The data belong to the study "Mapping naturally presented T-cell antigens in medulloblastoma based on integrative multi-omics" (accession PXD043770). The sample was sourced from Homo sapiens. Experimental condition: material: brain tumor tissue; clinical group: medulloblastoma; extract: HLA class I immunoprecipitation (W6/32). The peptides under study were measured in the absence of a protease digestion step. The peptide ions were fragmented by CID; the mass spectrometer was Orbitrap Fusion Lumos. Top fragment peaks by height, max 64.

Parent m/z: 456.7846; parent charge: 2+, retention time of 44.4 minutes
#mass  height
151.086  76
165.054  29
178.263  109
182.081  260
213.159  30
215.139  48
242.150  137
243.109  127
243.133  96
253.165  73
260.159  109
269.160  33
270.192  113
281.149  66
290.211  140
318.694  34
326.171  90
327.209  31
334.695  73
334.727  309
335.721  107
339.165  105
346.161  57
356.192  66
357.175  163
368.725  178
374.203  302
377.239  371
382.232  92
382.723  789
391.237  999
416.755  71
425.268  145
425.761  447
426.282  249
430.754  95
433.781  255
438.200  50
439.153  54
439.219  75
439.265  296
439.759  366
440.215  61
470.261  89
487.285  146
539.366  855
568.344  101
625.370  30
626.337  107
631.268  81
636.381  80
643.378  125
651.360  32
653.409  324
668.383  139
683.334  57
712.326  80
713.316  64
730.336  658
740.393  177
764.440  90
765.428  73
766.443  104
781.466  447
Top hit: IRGVINQL - very strong
Modifications: none
Error: -0.7 ppm
Bonds covered: 5 of 7
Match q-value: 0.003
Source protein: Cytoplasmic dynein 2 light intermediate chain 1 (DYNC2LI1, Q8TCX1)
Measured neutral mass: 911.555 Da
Fragment assignments:
m/z 391.237: b7^2
m/z 539.366: b5
m/z 382.723: b7-17^2
m/z 781.466: b7
m/z 653.409: b6
m/z 374.203: y3
m/z 426.282: b4
m/z 357.175: y3-17
m/z 487.285: y4
m/z 242.150: y2-18
m/z 243.109: int NQ
m/z 643.378: y6
m/z 270.192: b2
m/z 260.159: y2
m/z 243.133: y2-17
m/z 382.232: b7-18^2
m/z 764.440: b7-17
m/z 470.261: y4-17
m/z 636.381: b6-17
m/z 253.165: b2-17
m/z 356.192: y3-18
m/z 318.694: b6-17^2
m/z 213.159: int VI